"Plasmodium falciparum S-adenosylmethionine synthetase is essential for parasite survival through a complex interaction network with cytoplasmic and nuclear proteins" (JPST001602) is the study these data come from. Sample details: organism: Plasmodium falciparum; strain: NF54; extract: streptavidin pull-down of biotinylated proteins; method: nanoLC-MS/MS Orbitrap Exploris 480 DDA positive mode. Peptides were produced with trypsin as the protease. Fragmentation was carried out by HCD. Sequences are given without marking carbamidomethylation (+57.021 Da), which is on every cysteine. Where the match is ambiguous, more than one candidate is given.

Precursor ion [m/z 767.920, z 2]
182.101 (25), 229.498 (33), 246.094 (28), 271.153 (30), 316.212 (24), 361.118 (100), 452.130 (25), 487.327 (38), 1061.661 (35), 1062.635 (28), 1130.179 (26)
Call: MNDLFNTIVNIIK
Certainty: strong, 90%
PTMs: none; Formula: C69H115N17O20S; Backbone bonds with an ion: 3 of 12; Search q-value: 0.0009; Observed mass: 1533.825 Da
Assignments:
- 246.09: b2
- 361.12: b3
- 487.33: y4